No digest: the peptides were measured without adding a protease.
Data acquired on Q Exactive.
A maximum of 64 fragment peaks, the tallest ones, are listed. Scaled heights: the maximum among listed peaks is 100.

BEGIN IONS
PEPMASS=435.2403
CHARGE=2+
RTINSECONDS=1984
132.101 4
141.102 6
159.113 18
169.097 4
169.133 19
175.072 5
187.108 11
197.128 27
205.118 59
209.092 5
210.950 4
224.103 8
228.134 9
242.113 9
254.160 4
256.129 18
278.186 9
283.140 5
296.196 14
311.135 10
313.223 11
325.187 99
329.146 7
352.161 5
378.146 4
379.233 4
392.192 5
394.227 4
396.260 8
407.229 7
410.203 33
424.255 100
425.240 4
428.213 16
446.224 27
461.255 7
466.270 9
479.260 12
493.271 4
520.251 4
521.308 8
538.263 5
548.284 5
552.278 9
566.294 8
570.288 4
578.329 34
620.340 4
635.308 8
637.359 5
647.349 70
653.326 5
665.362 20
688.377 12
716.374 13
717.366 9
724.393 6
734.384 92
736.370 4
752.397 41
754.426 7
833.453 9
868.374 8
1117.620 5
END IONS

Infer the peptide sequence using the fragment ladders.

Precursor (2+) at m/z 435.2403: neutral mass 868.466 Da.

The b series is read from the N-terminus and starts from a proton (1.007):
b2 197.128: +196.121 = a gap, perhaps P + V
b3 296.196: +99.068 = V
b4 424.255: +128.059 = Q
b5 521.308: +97.053 = P
b6 578.329: +57.021 = G
b7 665.362: +87.033 = S
b8 752.397: +87.035 = S
Interval from the last b ion to the full peptide (MH+ less H2O): 99.07 = V

These singly charged ions give only part of the sequence: <196.121>VQPGSSV.

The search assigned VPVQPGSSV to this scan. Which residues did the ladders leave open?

196.121: VP, 196.121 by calculation
Total: 868.465 Da calculated, 868.466 Da from the precursor.

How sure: high
Could also be: PVVQPGSSV - very low
Fragment ions under the best match: [(169.133, "a2"), (175.072, "int. SS"), (187.108, "y2-H2O"), (197.128, "b2"), (205.118, "y2"), (224.103, "int. PGS-H2O"), (228.134, "int. VQ"), (242.113, "int. PGS"), (278.186, "b3-H2O"), (283.140, "int. QPG"), (296.196, "b3"), (325.187, "int. PVQ"), (329.146, "int. PGSS"), (396.260, "a4"), (407.229, "b4-NH3"), (424.255, "b4"), (428.213, "y5-H2O"), (446.224, "y5"), (479.260, "int. PVQPG"), (521.308, "b5"), (566.294, "int. PVQPGS"), (578.329, "b6"), (647.349, "b7-H2O"), (665.362, "b7"), (734.384, "b8-H2O"), (752.397, "b8")]